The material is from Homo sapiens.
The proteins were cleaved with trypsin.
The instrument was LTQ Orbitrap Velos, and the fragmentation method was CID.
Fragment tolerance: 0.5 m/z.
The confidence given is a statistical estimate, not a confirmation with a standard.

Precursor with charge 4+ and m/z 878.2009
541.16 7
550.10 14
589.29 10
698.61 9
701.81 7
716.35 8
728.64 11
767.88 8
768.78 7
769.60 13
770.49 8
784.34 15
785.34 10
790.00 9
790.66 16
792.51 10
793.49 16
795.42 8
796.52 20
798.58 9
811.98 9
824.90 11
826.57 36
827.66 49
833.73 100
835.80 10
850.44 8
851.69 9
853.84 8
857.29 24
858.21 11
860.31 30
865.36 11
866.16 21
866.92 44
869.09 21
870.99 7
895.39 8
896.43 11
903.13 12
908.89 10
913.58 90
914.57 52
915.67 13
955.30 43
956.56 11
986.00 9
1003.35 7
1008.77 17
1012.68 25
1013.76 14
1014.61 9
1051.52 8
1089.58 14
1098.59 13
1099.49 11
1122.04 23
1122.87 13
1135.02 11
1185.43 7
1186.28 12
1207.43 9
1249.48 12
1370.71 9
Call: VPVHQHSPSEPFLEKPVPDM[+15.9949]TQVSGPNAQLVK isolated at M+1, moderate, 75% / VPVHQ[+0.9840]HSPSEPFLEKPVPDM[+15.9949]TQVSGPNAQLVK, very low, 10%
Protein: Chromodomain-helicase-DNA-binding protein 7 (CHD7, Q9P2D1)
Location: 551-582
Organism: Homo sapiens
Neutral mass: 3508.774 Da (M+1 peak)
Peaks accounted for under the best match:
550.10  b_10 2+
728.64  b_13 2+
769.60  y_7
770.49  y_7 isotope
826.57  y_8
850.44  y_16 2+
857.29  b_15 2+
913.58  y_9
914.57  y_9 isotope
955.30  b_17 2+
1012.68  y_10
1013.76  y_10 isotope
1098.59  b_10
1099.49  b_10 isotope
1185.43  b_21 2+
1249.48  b_22 2+
1370.71  b_25 2+ or y_13-H2O